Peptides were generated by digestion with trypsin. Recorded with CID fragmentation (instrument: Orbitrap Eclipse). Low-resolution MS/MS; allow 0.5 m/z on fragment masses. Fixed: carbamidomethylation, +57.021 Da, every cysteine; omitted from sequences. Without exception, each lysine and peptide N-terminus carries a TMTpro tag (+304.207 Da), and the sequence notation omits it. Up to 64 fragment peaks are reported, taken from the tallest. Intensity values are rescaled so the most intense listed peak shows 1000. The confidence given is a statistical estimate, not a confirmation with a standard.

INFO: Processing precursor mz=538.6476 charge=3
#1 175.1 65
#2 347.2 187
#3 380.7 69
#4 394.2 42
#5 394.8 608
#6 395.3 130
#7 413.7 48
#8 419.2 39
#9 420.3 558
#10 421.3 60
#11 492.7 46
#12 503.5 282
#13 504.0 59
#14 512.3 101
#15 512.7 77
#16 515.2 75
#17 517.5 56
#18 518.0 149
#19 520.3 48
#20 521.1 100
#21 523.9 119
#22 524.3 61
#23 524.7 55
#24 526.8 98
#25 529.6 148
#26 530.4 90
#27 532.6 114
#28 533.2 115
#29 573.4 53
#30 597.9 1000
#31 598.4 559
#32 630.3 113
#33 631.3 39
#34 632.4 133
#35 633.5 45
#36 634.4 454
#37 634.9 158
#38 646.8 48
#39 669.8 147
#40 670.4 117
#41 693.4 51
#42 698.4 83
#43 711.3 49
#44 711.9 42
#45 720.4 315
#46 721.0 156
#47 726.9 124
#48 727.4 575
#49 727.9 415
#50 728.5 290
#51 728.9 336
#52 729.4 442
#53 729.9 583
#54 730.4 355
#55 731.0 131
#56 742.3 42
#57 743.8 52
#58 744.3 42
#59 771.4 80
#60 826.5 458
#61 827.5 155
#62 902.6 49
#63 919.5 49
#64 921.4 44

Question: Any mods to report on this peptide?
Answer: No, there is none to report.

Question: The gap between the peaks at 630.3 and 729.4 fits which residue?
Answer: Taking the difference yields 99.1, in agreement with valine (V), residue mass 99.1.

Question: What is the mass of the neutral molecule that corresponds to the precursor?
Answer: Result 1612.921 Da; calc: (m/z − 1.00728) × 3.

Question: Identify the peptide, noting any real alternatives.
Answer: DLVRPVGPEATR
Match probability: 0.99

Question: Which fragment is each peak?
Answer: [(175.1, "y1+"), (347.2, "y3+"), (573.4, "y5+"), (630.3, "y6+"), (729.4, "y7+"), (826.5, "y8+"), (413.7, "y8++"), (597.9, "y11++"), (420.3, "b1+"), (632.4, "b3+"), (394.8, "b4++"), (521.1, "b7++"), (634.4, "b9++"), (669.8, "b10++"), (720.4, "b11++"), (771.4, "b4-NH3+"), (512.3, "b7-H2O++"), (421.3, "b1+ M+1"), (631.3, "y6+ M+1"), (633.5, "b3+ M+1"), (827.5, "y8+ M+1")]

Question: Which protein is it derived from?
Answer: Regulatory protein (KY5_0473c, A0A291Q180), residues 673 to 684.

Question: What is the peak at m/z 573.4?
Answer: Peak m/z 573.4 -> y5+: the last 5 residues (PEATR), charge 1+.

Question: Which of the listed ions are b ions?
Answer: b1, b3, b4, b7, b9, b10 and b11.